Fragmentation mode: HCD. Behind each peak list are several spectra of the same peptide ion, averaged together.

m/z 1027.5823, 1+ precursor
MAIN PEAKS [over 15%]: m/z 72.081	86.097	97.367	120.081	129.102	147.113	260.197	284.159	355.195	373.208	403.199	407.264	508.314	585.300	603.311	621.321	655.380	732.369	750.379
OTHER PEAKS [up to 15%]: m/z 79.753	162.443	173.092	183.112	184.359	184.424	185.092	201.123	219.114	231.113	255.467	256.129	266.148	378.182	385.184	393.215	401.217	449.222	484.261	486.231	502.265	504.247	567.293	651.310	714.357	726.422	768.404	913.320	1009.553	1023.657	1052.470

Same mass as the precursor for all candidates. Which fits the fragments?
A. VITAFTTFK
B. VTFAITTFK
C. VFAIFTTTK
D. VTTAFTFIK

VTTAFTFIK, option D. Matches (b and y ions) = 2 for A, 2 for B, 1 for C and 9 for D.

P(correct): 0.99
Labelled peaks: 508.314: y4, 407.264: y3, 355.195: b4-18, 603.311: b6-18, 260.197: y2, 147.113: y1, 750.379: b7-18, 655.380: y5, 373.208: b4, 72.081: imm(V), 129.102: y1-18, 621.321: b6, 120.081: imm(F), 86.097: imm(L/I), 502.265: b5-18, 173.092: internal TA, 726.422: y6, 201.123: b2, 219.114: internal AF